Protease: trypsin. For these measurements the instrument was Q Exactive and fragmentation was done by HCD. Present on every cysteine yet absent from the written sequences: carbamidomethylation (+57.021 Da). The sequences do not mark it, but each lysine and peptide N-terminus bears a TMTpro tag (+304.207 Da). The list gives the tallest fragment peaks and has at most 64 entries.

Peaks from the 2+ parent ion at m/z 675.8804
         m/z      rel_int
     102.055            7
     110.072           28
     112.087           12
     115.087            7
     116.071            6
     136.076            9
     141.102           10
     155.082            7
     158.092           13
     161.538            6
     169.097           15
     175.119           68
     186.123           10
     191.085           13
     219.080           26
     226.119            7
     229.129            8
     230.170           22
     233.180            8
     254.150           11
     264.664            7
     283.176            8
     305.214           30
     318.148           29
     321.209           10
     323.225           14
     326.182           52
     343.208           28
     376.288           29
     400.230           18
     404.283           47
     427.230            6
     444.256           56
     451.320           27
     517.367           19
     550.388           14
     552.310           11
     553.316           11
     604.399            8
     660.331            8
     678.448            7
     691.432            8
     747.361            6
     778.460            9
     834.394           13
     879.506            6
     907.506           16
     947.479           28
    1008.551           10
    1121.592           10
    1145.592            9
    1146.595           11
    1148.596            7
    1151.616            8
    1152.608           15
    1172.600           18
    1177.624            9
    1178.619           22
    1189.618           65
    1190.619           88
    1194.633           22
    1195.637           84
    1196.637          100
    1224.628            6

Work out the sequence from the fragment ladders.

The neutral mass of the precursor (m/z 675.8804, 2+) is 1349.746 Da.

Beginning at water plus a proton (19.018), read the y ions from the C-terminus:
y1 175.119: +156.101 = R
y3 343.208: +168.089 = maybe A + P; order not shown
y4 444.256: +101.048 = T
y6 660.331: +216.075 = maybe D + T, or E + S; order not shown
y7 747.361: +87.030 = S
y8 834.394: +87.033 = S
y9 947.479: +113.085 = L/I
Between the last y ion and the whole peptide (MH+): 403.27 = V with the terminal +304.21

From the N-terminus, the b series, with one proton (1.007) as its origin:
b1 404.283: +403.276 = V with the terminal +304.21
b2 517.367: +113.084 = L/I
b3 604.399: +87.032 = S
b4 691.432: +87.033 = S
b5 778.460: +87.028 = S
b6 907.506: +129.046 = E
b7 1008.551: +101.045 = T
MH+ less water exceeds the last b ion by 324.19, corresponding to a gap, not read here

What the steps support is VLSSSET[168.089 Da]R; they leave the rest open. I and L are not distinguished.

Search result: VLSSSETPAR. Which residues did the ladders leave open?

- PA: calculated 168.090, observed 168.089
The peptide's calculated mass is 1349.748 Da.

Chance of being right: 0.99
Fragment ions:
y1	175.119
y4	444.256
y3-NH3	326.182
b1	404.283
tag ion	305.214
a1	376.288
y9	947.479
y3	343.208
b2	517.367
b6	907.506
y1-NH3	158.092
y8	834.394
imm R-NH3	112.087
b7	1008.551
b5	778.460
y2-NH3	229.129
b3	604.399
b4	691.432
y6	660.331
imm E	102.055
a6	879.506
y4-NH3	427.230
y7	747.361